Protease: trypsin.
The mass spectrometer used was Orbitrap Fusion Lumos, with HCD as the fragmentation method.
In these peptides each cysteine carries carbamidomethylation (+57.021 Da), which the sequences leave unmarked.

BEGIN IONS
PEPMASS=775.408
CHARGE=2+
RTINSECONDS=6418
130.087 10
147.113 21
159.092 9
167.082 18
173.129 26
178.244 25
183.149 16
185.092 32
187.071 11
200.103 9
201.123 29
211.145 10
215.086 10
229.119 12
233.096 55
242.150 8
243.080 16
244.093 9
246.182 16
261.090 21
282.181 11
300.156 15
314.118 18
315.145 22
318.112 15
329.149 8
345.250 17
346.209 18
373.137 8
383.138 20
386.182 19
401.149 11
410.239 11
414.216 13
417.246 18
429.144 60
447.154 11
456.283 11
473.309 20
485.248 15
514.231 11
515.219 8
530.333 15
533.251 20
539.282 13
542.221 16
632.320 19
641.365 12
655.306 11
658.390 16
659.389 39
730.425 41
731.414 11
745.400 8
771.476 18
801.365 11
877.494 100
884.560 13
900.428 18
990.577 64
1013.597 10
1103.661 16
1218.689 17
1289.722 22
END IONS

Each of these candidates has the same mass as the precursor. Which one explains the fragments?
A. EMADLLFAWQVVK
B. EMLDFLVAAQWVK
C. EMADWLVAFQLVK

Pick A, EMADLLFAWQVVK. Matched b and y ions by option: 13 for A, 4 for B and 7 for C.

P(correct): 99%
Explained peaks: y7+ at 877.494, y8+ at 990.577, b4-H2O+ at 429.144, a2+ at 233.096, y6+ at 730.425, y5+ at 659.389, internal DL-CO at 201.123, y11+ at 1289.722, internal WQ at 315.145, b2+ at 261.090, y1+ at 147.113, y4+ at 473.309, internal FAWQ at 533.251, internal AWQ at 386.182, b3-H2O+ at 314.118, y10+ at 1218.689, y3+ at 345.250, y9+ at 1103.661, b2-H2O+ at 243.080, y2+ at 246.182, internal ADL at 300.156, internal AWQV at 485.248, internal MAD at 318.112, internal WQV at 414.216, internal DL at 229.119, internal AD at 187.071, b4+ at 447.154, b6-H2O+ at 655.306, y4-NH3+ at 456.283, y1-NH3+ at 130.087, immonium W at 159.092